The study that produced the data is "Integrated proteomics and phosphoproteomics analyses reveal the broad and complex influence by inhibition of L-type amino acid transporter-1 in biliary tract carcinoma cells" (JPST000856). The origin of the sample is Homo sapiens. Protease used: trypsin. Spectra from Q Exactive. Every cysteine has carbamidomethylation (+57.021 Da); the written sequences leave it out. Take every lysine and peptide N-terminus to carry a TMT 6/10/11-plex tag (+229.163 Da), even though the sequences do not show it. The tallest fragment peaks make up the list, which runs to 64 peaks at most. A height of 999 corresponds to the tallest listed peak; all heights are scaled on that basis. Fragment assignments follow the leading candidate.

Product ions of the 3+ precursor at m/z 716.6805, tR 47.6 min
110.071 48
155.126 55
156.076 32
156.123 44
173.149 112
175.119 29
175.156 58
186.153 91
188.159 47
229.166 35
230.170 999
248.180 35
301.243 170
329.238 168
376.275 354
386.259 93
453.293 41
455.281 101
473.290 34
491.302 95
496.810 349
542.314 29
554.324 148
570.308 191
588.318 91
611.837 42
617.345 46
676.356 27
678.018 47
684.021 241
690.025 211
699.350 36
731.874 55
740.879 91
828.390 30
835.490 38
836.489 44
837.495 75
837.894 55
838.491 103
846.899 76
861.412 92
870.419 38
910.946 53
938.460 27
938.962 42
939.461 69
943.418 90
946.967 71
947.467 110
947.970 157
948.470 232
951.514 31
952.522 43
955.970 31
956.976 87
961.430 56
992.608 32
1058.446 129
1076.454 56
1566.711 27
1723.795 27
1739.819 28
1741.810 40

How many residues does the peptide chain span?
It contains 13 residues.

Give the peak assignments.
[(376.275, "y1 +K"), (491.302, "y2 +D"), (453.293, "y4^2 +GK"), (992.608, "y5 +S"), (496.810, "y5^2"), (554.324, "y6^2 +D"), (611.837, "y7^2 +D"), (676.356, "y8^2 +E"), (740.879, "y9^2 +E"), (329.238, "b1 +V"), (386.259, "b2 +G"), (473.290, "y2-H2O"), (731.874, "y9-H2O^2"), (861.412, "y12-H3PO4^2"), (455.281, "b3-H3PO4"), (570.308, "b4-H3PO4"), (699.350, "b5-H3PO4"), (828.390, "b6-H3PO4"), (943.418, "b7-H3PO4"), (1058.446, "b8-H3PO4"), (837.894, "b12-H3PO4^2"), (301.243, "a1"), (684.021, "precursor-H3PO4^3"), (617.345, "internal DSGK"), (230.170, "tag ion")]

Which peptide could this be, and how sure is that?
1. VGS[Phospho]DEEDDSGKDK, probability 99%

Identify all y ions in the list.
y1, y2, y4, y5, y6, y7, y8 and y9.

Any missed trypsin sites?
The peptide has 1, after K11.

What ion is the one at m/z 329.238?
Ion: b1. m/z: 329.238. Corresponds to the first residue (V), charge 1+.